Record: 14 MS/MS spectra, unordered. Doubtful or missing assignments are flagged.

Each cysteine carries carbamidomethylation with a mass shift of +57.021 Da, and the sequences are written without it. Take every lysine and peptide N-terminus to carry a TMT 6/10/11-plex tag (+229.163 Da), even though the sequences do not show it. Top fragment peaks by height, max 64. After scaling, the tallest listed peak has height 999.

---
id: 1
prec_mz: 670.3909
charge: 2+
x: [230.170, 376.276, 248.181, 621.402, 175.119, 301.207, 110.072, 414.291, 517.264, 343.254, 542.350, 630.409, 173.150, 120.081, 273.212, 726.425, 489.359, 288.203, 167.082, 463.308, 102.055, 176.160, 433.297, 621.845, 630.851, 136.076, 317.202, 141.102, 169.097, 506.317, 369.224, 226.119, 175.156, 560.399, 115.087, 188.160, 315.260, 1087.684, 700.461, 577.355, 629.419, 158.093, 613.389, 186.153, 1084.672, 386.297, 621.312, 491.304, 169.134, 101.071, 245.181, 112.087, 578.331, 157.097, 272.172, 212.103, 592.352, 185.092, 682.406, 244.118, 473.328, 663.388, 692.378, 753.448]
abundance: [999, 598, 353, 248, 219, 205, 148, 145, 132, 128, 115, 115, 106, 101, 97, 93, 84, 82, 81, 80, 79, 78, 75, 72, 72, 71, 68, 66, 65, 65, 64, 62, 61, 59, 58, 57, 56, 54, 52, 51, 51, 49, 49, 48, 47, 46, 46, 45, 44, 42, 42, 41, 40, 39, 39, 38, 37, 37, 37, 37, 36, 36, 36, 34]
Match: ALQAS(ph)ALK
Estimated probability: 99%
Modifications: phosphorylation on S5
Molecular formula: C51[13C]8H105N12[15N]2O18P
Theoretical neutral mass: 1338.7678 Da
Annotation: 376.276 [y1], 489.359 [y2], 560.399 [y3], 301.207 [b1], 414.291 [b2], 542.350 [b3], 613.389 [b4], 629.419 [y4-H3PO4], 700.461 [y5-H3PO4], 682.406 [b5-H3PO4], 753.448 [b6-H3PO4], 273.212 [a1], 386.297 [a2], 621.402 [precursor-H3PO4++], 101.071 [imm(Q)], 230.170 [tag ion]

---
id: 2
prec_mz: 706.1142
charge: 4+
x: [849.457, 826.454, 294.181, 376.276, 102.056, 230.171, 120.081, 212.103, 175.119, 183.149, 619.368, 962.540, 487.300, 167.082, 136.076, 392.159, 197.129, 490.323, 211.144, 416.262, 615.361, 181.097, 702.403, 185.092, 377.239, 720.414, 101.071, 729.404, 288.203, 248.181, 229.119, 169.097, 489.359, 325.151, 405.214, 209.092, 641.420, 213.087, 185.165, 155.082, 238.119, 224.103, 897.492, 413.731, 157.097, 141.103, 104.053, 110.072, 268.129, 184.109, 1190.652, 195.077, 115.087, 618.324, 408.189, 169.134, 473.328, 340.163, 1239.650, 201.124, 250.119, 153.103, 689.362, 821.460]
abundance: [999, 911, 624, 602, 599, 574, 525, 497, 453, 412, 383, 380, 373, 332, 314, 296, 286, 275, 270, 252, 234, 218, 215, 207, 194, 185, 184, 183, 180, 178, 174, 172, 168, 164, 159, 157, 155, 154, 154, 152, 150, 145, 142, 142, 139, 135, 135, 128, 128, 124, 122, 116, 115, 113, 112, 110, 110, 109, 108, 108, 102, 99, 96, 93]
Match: FLETELVEPLT(ph)PSGTAPNQAQLR via the M+1 peak
Estimated probability: 85%
Alternatives: FLETELVEPLTPS(ph)GTAPNQAQLR via the M+1 peak, 5%
The site of the modification is ambiguous.
Modifications: phosphorylation on T11
Molecular formula: C119[13C]4H200N30[15N]O42P
Theoretical neutral mass: 2819.4309 Da
Annotation (top candidate): 175.119 [y1], 288.203 [y2], 416.262 [y3], 487.300 [y4], 615.361 [y5], 729.404 [y6], 826.454 [y7], 413.731 [y7++], 897.492 [y8], 1239.650 [y12], 377.239 [b1], 490.323 [b2], 619.368 [b3], 720.414 [b4], 849.457 [b5], 962.540 [b6], 1190.652 [b8], 405.214 [y7-NH3++], 702.403 [b4-H2O], 821.460 [a5], 141.103 [internal AP-CO], 157.097 [internal PS-CO], 167.082 [internal PS-H2O], 169.097 [internal AP], 183.149 [internal PL-CO], 184.109 [internal PN-CO], 185.092 [internal PS], 201.124 [internal VE-CO], 211.144 [internal PL], 212.103 [internal PN], 229.119 [internal VE], 340.163 [internal PNQ], 392.159 [internal PLT(ph)], 101.071 [imm(Q)], 102.056 [imm(E)], 120.081 [imm(F)], 230.171 [tag ion]

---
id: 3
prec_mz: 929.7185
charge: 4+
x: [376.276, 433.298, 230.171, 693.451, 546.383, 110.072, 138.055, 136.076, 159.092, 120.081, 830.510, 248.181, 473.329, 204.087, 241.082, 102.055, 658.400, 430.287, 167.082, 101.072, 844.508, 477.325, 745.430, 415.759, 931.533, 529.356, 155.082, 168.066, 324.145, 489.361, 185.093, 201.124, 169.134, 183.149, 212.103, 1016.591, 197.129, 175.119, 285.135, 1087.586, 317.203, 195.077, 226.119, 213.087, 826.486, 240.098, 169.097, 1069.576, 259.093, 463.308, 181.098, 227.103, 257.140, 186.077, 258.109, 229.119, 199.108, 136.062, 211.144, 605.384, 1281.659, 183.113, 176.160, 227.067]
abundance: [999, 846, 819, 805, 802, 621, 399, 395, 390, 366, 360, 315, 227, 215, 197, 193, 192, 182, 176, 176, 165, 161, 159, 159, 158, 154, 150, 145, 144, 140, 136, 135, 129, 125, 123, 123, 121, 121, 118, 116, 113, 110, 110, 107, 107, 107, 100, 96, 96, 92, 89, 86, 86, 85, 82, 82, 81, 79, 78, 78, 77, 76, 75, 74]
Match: not identified

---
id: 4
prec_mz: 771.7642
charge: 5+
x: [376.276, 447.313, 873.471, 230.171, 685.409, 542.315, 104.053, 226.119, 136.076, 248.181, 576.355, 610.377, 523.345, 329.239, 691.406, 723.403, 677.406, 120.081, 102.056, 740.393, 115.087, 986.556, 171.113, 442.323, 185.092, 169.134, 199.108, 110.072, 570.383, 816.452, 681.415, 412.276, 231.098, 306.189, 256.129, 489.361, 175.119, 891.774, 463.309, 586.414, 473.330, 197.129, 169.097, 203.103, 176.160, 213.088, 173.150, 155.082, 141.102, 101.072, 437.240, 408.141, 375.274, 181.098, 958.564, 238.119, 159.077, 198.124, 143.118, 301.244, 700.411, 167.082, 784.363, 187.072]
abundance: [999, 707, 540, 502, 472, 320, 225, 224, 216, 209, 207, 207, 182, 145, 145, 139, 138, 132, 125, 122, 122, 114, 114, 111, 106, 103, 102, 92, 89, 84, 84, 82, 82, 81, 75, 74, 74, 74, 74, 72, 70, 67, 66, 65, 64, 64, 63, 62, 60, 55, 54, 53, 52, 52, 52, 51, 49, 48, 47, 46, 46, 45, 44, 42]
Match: no peptide assigned

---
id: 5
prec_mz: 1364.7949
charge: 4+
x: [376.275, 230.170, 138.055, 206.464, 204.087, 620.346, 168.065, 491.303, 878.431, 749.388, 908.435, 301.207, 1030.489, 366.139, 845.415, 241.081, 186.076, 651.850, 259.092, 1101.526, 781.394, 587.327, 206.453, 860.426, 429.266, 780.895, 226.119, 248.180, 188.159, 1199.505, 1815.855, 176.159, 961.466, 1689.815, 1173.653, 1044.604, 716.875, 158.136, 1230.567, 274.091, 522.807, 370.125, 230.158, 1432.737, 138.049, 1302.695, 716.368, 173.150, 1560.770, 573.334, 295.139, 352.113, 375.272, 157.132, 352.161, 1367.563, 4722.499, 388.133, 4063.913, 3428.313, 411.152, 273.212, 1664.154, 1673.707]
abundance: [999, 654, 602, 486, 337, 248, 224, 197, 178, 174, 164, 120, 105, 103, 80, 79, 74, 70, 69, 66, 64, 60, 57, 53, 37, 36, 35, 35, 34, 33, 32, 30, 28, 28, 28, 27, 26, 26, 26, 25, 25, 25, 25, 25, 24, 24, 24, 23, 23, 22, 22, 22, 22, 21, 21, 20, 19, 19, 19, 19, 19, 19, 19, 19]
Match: no confident match

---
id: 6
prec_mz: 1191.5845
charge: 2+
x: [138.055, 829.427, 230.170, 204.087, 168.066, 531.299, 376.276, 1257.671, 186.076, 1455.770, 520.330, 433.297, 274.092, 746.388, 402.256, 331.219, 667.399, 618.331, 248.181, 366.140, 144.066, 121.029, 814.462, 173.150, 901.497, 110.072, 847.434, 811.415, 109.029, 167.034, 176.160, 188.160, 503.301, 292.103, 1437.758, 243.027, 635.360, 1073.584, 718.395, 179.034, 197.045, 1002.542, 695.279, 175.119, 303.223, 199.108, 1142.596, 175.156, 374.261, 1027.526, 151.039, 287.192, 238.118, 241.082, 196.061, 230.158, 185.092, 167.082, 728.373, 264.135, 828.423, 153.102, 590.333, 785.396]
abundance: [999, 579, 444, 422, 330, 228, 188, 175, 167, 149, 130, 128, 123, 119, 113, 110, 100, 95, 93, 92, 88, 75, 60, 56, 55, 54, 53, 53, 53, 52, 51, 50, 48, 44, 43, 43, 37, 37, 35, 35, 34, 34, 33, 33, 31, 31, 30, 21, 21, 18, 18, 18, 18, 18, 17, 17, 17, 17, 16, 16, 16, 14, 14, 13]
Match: TAESQTPT(ph)PSATSFFSGK
Estimated probability: 80%
Alternatives: TAESQT(ph)PTPSATSFFSGK, 20%
The site of the modification is ambiguous.
Annotation (top candidate): 376.276 [y1], 433.297 [y2], 520.330 [y3], 667.399 [y4], 814.462 [y5], 901.497 [y6], 1002.542 [y7], 1073.584 [y8], 1257.671 [y10], 331.219 [b1], 402.256 [b2], 531.299 [b3], 618.331 [b4], 746.388 [b5], 847.434 [b6], 1437.758 [y12-H3PO4], 728.373 [b5-H2O], 829.427 [b6-H2O], 1027.526 [b8-H3PO4], 303.223 [a1], 374.261 [a2], 503.301 [a3], 590.333 [a4], 718.395 [a5], 1142.596 [precursor-H3PO4++], 230.170 [tag ion]

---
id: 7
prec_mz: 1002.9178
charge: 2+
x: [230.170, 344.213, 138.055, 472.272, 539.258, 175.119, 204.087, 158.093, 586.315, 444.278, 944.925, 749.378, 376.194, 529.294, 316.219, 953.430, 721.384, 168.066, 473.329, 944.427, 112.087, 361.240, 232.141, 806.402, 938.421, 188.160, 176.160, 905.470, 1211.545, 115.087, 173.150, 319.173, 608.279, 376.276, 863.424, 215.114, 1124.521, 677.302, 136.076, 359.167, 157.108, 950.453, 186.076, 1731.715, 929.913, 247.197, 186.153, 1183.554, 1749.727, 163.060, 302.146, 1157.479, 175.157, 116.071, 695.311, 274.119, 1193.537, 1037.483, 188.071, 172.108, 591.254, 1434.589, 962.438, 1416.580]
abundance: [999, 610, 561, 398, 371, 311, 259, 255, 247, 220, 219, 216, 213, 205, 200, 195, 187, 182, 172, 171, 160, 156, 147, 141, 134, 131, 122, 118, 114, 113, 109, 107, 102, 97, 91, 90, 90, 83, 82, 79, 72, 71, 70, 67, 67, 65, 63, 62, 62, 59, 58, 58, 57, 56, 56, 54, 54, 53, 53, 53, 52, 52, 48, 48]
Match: unknown

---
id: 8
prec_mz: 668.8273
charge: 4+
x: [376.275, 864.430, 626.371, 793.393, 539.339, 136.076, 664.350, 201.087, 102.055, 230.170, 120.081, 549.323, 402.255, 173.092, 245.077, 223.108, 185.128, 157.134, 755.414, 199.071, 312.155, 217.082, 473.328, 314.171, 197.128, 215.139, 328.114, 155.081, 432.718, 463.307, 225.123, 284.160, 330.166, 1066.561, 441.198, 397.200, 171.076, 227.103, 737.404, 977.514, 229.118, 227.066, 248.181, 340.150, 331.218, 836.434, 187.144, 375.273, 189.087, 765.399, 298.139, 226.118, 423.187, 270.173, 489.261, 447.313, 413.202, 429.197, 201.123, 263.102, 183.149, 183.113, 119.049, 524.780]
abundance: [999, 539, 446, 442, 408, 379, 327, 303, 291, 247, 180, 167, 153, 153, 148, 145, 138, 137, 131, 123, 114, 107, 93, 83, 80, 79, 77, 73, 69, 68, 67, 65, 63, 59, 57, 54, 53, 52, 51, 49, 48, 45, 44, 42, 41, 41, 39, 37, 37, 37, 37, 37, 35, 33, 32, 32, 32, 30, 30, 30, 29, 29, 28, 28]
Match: none found

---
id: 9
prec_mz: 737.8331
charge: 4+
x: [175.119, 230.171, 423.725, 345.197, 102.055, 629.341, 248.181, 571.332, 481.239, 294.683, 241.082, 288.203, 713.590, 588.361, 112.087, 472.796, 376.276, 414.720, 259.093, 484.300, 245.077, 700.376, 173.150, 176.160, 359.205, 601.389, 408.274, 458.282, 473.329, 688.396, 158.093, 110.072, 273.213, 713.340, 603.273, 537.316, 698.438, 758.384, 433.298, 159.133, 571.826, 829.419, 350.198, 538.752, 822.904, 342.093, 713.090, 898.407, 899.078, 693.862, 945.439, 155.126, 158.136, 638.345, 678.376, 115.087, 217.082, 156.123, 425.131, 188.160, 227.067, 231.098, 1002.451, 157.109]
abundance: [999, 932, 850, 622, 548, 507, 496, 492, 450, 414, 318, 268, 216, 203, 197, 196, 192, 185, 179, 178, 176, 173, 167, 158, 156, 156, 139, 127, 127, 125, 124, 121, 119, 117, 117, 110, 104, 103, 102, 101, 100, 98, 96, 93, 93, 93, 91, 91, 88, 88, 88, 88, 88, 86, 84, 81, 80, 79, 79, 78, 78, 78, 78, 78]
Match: DIKEES(ph)DEEEEDDEESGRLR via the M+1 peak
Estimated probability: 99%
Modifications: phosphorylation on S6
Molecular formula: C110[13C]8H190N29[15N]2O54P
Theoretical neutral mass: 2946.3021 Da
Annotation: 175.119 [y1], 288.203 [y2], 588.361 [y5], 294.683 [y5++], 359.205 [y6++], 423.725 [y7++], 481.239 [y8++], 538.752 [y9++], 603.273 [y10++], 345.197 [b1], 458.282 [b2], 408.274 [b3++], 472.796 [b4++], 537.316 [b5++], 157.109 [y1-H2O], 158.093 [y1-NH3], 484.300 [y4-NH3], 571.332 [y5-NH3], 700.376 [y6-NH3], 350.198 [y6-H2O++], 829.419 [y7-NH3], 414.720 [y7-H2O++], 571.826 [b6-H3PO4++], 629.341 [b7-H3PO4++], 693.862 [b8-H3PO4++], 758.384 [b9-H3PO4++], 822.904 [b10-H3PO4++], 1002.451 [b13-H3PO4++], 713.090 [precursor-H3PO4++++], 217.082 [internal ES], 227.067 [internal DE-H2O], 231.098 [internal EE-CO], 241.082 [internal EE-H2O], 245.077 [internal DE], 259.093 [internal EE], 102.055 [imm(E)], 112.087 [imm(R-NH3)], 230.171 [tag ion], 713.340 [precursor-H3PO4++++ iso1], 713.590 [precursor-H3PO4++++ iso2]

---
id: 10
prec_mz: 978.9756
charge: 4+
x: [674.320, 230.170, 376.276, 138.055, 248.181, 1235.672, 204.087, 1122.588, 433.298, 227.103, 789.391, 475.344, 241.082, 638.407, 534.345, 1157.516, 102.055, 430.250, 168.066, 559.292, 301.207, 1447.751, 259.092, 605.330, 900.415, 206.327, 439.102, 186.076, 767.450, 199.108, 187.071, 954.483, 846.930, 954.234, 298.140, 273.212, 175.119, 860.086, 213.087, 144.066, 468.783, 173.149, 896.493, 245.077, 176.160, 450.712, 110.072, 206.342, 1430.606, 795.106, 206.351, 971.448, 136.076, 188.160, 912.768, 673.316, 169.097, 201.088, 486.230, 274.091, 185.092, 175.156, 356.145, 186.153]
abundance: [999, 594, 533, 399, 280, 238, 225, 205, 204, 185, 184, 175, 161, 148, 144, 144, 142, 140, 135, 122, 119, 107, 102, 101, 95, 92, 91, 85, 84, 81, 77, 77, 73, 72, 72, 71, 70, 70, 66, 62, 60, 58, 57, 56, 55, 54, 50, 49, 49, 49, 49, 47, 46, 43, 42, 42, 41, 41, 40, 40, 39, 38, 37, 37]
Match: AEEDPEAADSGEPQNKRT(ph)PDLPEEEYVK via the M+2 peak
Estimated probability: 80%
Alternatives: AEEDPEAADSGEPQN(deam)KRT(ph)PDLPEEEYVK via the M+1 peak, 10%
Either deamidation, or the instrument picked a heavier isotope.
Annotation (top candidate): 376.276 [y1], 475.344 [y2], 638.407 [y3], 767.450 [y4], 896.493 [y5], 1122.588 [y7], 1235.672 [y8], 1447.751 [y10], 301.207 [b1], 430.250 [b2], 559.292 [b3], 674.320 [b4], 900.415 [b6], 971.448 [b7], 1157.516 [b9], 1430.606 [b12], 273.212 [a1], 185.092 [internal DP-CO], 187.071 [internal AD], 199.108 [internal PE-CO], 201.088 [internal EA], 213.087 [internal DP], 227.103 [internal PE], 241.082 [internal EE-H2O], 245.077 [internal ED], 259.092 [internal EE], 298.140 [internal PEA], 356.145 [internal PEE], 102.055 [imm(E)], 136.076 [imm(Y)], 230.170 [tag ion]

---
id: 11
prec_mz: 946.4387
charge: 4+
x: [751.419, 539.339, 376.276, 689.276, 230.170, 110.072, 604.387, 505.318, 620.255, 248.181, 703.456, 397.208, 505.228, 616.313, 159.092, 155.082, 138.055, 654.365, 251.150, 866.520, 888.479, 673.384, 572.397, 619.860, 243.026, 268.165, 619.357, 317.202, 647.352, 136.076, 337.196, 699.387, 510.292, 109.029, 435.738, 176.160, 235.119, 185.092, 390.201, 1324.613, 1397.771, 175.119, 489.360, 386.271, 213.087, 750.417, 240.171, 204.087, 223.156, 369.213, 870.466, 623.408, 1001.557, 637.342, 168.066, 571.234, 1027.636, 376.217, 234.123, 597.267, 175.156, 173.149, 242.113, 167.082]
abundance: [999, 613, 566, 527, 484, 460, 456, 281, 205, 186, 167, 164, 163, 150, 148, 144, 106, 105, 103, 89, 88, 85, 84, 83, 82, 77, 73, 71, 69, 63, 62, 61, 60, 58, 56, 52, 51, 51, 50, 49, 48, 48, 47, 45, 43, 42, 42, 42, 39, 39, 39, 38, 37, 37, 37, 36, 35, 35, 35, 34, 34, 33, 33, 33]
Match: unidentified

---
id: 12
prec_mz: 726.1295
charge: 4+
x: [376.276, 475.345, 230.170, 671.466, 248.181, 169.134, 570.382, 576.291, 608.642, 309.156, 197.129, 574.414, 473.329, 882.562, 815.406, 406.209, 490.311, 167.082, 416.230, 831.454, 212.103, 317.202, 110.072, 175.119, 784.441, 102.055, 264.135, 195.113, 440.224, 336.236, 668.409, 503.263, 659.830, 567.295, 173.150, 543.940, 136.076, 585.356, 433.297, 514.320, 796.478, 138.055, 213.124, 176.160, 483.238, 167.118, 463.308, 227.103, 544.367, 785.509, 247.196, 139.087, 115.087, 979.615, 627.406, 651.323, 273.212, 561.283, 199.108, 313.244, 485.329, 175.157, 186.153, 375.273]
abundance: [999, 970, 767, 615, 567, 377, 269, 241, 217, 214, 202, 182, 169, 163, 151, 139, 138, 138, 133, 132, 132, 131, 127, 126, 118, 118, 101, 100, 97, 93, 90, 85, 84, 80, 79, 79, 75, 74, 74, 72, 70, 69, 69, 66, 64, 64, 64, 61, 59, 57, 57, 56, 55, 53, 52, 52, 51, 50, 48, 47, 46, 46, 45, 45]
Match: unknown

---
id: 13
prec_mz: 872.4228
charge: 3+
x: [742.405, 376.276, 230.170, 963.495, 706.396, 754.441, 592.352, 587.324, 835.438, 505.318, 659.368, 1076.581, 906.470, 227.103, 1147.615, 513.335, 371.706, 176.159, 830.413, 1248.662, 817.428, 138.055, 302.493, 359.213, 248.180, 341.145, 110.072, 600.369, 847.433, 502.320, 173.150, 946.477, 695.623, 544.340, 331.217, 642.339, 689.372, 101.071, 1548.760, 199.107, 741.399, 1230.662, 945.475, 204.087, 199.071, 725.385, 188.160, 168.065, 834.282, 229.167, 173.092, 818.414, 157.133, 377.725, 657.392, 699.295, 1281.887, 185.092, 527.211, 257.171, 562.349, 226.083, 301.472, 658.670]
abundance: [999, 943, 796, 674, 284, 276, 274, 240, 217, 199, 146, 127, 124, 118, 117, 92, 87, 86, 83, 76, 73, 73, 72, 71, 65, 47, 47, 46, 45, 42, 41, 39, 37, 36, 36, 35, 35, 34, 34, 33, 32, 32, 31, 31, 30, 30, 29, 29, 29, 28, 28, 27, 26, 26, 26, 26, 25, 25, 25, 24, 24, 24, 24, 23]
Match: TGRDT(ph)PENGETAIGAENSEK via the M+1 peak
Estimated probability: 95%
Modifications: phosphorylation on T5
Molecular formula: C98[13C]8H175N28[15N]2O44P
Theoretical neutral mass: 2613.2325 Da
Annotation: 376.276 [y1], 505.318 [y2], 592.352 [y3], 706.396 [y4], 835.438 [y5], 906.470 [y6], 963.495 [y7], 1076.581 [y8], 1147.615 [y9], 1248.662 [y10], 1548.760 [y13], 331.217 [b1], 544.340 [b3], 659.368 [b4], 817.428 [y5-H2O], 818.414 [y5-NH3], 945.475 [y7-H2O], 946.477 [y7-NH3], 1230.662 [y10-H2O], 830.413 [y14-H2O++], 642.339 [b4-NH3], 742.405 [b5-H3PO4], 371.706 [b5-H3PO4++], 173.092 [internal TA], 199.107 [internal PE-CO], 227.103 [internal PE], 341.145 [internal PEN], 527.211 [internal PENGE], 230.170 [tag ion]

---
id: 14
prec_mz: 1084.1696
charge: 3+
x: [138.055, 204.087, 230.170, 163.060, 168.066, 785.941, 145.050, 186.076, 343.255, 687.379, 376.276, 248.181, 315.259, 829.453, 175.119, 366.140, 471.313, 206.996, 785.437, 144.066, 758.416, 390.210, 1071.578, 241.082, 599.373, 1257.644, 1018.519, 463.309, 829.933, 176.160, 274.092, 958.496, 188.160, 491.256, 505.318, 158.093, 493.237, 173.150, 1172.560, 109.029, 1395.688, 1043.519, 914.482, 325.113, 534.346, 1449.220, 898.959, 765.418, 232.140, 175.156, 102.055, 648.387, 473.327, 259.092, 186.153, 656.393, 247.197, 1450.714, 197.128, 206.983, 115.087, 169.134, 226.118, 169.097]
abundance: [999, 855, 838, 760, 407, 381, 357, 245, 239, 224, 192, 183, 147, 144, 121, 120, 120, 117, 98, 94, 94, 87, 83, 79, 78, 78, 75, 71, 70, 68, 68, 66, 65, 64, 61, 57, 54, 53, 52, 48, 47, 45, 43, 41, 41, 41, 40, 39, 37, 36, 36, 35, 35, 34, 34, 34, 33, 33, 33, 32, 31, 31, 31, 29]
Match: IQQGEEEEKES(ph)S(ph)GEIEAAPVTGTGR via the M+1 peak
Estimated probability: 99%
Modifications: phosphorylation on S11 and phosphorylation on S12
Molecular formula: C123[13C]8H217N33[15N]2O56P2
Theoretical neutral mass: 3248.4893 Da
Annotation: 175.119 [y1], 232.140 [y2], 390.210 [y4], 491.256 [y5], 687.379 [y7], 758.416 [y8], 829.453 [y9], 958.496 [y10], 1071.578 [y11], 1257.644 [y13], 343.255 [b1], 471.313 [b2], 599.373 [b3], 656.393 [b4], 785.437 [b5], 914.482 [b6], 1043.519 [b7], 1172.560 [b8], 765.418 [b9++], 829.933 [b10++], 158.093 [y1-NH3], 315.259 [a1], 102.055 [imm(E)], 230.170 [tag ion]

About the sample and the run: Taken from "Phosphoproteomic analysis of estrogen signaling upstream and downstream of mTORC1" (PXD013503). In terms of species, the sample is from Homo sapiens. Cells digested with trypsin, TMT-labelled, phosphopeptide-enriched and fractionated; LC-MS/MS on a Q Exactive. The instrument was Q Exactive.